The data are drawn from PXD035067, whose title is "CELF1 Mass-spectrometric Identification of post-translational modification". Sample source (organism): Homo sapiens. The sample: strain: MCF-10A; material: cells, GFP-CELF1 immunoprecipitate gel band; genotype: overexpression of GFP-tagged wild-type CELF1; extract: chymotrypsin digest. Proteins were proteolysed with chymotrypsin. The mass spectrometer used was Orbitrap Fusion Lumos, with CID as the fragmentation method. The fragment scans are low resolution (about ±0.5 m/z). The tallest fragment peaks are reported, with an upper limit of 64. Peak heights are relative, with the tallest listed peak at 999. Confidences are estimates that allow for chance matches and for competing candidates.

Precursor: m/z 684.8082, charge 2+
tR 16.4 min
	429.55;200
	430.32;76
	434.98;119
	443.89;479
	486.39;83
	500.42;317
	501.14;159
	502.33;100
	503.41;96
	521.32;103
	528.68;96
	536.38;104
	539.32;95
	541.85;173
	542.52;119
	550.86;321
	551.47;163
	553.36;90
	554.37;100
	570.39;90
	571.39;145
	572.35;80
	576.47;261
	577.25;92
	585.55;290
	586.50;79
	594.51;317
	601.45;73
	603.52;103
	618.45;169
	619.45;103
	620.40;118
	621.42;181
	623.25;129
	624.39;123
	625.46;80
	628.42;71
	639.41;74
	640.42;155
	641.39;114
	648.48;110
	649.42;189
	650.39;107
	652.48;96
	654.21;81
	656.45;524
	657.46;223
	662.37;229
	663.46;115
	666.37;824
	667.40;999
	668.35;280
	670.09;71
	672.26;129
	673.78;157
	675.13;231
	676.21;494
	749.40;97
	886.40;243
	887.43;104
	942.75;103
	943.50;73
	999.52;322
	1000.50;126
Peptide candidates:
  NRDFESHITSY (prob. 98%)
Precursor mass error: -6.4 ppm | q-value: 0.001 | Neutral mass: 1367.602 Da
Labelled peaks:
443.89	b7^2+
500.42	b8^2+
550.86	b9^2+
594.51	b10^2+
620.40	y5
662.37	b5
663.46	b5 isotope
676.21	precursor-18^2+
749.40	b6
886.40	b7
887.43	b7 isotope
999.52	b8
1000.50	b8 isotope